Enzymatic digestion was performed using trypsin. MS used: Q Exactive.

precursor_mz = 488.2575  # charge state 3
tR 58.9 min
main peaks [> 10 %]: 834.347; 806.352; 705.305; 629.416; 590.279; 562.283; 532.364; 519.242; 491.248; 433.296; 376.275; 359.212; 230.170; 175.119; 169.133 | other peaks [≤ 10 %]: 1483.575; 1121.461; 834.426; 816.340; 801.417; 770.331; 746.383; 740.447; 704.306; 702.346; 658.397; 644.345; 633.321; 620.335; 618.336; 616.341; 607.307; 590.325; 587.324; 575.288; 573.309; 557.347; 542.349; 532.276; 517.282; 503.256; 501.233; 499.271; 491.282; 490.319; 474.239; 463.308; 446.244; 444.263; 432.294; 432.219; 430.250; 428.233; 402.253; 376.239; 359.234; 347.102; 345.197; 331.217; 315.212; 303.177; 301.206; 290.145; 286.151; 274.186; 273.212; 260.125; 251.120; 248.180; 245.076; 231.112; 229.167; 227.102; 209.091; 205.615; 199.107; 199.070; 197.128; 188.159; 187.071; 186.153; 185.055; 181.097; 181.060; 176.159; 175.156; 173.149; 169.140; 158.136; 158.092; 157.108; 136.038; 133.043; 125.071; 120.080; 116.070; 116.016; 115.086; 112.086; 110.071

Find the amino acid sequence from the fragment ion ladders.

The precursor ion (m/z 488.2575, charge 3+) has a neutral mass of 1461.751 Da.

y-ion ladder, read starting at the C-terminus, from H2O plus a proton (19.018):
y1 376.275: +357.257 = K(+229.16)
y2 433.296: +57.021 = G
y3 532.364: +99.068 = V
y4 629.416: +97.052 = P
MH+ minus the last y ion: 833.34 = residues left unassigned

b ions in order from the N-terminus, measured from a proton (1.007):
b1 359.212: +358.205 = E with the terminal +229.16
b2 519.242: +160.030 = C(+57.02)
b3 590.279: +71.037 = A
b4 705.305: +115.026 = D
b5 834.347: +129.042 = E

Spectrum assigned to (tmt)-EC(cam)ADEPVGK(tmt) (calc. 1461.754 Da).

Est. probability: 0.99
Matched peaks: 133.043: imm. C(cam); 169.133: internal-PV-CO; 187.071: internal-AD; 197.128: internal-PV; 199.107: internal-EP-CO; 209.091: internal-EP-H2O; 227.102: internal-EP; 230.170: tag ion; 245.076: internal-DE; 315.212: y4++; 331.217: a1+; 347.102: internal-C(cam)AD; 359.212: b1+; 376.275: y1+; 433.296: y2+; 491.248: a2+; 501.233: b2-H2O+; 519.242: b2+; 532.364: y3+; 562.283: a3+; 590.279: b3+; 629.416: y4+; 705.305: b4+; 740.447: y5-H2O+; 806.352: a5+; 816.340: b5-H2O+; 834.347: b5+